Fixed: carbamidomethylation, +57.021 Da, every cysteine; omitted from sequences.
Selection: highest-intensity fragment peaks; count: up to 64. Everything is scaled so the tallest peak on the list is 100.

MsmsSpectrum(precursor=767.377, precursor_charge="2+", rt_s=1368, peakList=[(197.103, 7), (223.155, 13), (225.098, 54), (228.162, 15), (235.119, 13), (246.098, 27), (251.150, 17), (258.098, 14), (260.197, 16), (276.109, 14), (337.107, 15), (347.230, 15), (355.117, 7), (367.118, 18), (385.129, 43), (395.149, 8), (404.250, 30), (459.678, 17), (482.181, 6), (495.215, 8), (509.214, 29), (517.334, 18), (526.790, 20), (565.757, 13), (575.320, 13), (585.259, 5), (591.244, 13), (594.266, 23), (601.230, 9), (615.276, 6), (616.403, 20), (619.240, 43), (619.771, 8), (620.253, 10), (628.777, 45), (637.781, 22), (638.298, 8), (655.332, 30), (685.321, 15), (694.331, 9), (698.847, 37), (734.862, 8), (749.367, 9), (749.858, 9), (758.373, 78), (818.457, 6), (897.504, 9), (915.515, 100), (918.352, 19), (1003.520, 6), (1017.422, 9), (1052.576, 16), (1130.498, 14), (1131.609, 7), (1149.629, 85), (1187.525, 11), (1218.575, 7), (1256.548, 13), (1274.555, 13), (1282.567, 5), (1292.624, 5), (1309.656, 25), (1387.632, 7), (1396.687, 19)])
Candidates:
- HSCPHPSDVLGSLK (confident, 99%)
Mods: only the fixed ones; Elemental formula: C65H104N20O21S; Backbone bonds with an ion: 12 of 13; Observed mass: 1532.739 Da; Stretches of unproven order: S7-D8
Peak annotations:
m/z 197.103: a2
m/z 225.098: b2
m/z 235.119: int. PH
m/z 260.197: y2
m/z 347.230: y3
m/z 367.118: b3-H2O
m/z 385.129: b3
m/z 395.149: int. CPH
m/z 404.250: y4
m/z 459.678: b8^2
m/z 482.181: b4
m/z 509.214: b9^2
m/z 517.334: y5
m/z 526.790: y10^2
m/z 565.757: b10^2
m/z 575.320: y11^2
m/z 585.259: b11-H2O^2
m/z 591.244: a5
m/z 594.266: b11^2
m/z 601.230: b5-H2O
m/z 616.403: y6
m/z 619.240: b5
m/z 628.777: b12-H2O^2
m/z 637.781: b12^2
m/z 655.332: y12^2
m/z 685.321: b13-H2O^2
m/z 694.331: b13^2
m/z 698.847: y13^2
m/z 758.373: p-H2O^2
m/z 818.457: y8
m/z 897.504: y9-H2O
m/z 915.515: y9
m/z 918.352: b8
m/z 1017.422: b9
m/z 1052.576: y10
m/z 1130.498: b10
m/z 1131.609: y11-H2O
m/z 1149.629: y11
m/z 1187.525: b11
m/z 1256.548: b12-H2O
m/z 1274.555: b12
m/z 1292.624: y12-NH3
m/z 1309.656: y12
m/z 1387.632: b13
m/z 1396.687: y13

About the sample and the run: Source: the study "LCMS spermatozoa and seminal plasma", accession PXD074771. The sample was taken from Equus caballus. The sample: material: seminal plasma. Proteolysis: trypsin. Mass spectrometer Q Exactive HF, fragmentation HCD.